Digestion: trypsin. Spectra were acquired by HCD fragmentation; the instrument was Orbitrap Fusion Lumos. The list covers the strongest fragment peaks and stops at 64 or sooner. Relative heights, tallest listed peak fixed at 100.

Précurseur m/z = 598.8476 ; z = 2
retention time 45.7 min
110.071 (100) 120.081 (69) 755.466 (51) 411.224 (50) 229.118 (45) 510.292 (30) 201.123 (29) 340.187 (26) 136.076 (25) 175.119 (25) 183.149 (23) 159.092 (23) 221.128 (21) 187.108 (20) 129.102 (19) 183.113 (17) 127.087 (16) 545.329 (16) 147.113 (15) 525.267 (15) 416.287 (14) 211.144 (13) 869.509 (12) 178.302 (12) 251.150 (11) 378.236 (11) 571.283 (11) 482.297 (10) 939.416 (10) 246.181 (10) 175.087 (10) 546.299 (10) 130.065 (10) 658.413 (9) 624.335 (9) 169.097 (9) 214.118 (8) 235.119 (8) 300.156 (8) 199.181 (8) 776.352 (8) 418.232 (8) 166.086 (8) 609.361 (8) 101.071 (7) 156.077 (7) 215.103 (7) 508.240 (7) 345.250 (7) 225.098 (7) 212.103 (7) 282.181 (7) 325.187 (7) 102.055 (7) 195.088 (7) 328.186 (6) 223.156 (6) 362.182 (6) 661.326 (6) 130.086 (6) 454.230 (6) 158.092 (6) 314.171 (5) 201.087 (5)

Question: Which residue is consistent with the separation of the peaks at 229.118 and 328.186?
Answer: A residue mass of 99.068, that of valine (V), matches the observed gap of 99.068.

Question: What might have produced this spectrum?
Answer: LDVNPIEAVVK, 0.99

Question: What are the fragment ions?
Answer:
m/z 147.11: y1
m/z 246.18: y2
m/z 345.25: y3
m/z 416.29: y4
m/z 545.33: y5
m/z 658.41: y6
m/z 755.47: y7
m/z 378.24: y7^2+
m/z 869.51: y8
m/z 229.12: b2
m/z 328.19: b3
m/z 129.10: y1-18
m/z 130.09: y1-17
m/z 201.12: a2
m/z 300.16: int(EAV)
m/z 314.17: int(IEA)
m/z 325.19: int(NPI)
m/z 340.19: int(PIE)
m/z 411.22: int(PIEA)
m/z 454.23: int(NPIE)
m/z 510.29: int(PIEAV)
m/z 609.36: int(PIEAVV)
m/z 102.06: immonium E

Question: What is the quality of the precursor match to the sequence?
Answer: The expected m/z is 598.8479, making the error -0.5 ppm.

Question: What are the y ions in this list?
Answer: y1, y2, y3, y4, y5, y6, y7 and y8.

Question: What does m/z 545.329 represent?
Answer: What appears at m/z 545.329 is y5, namely the last 5 residues (EAVVK), charge 1+.

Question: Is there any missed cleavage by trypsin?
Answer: There are none.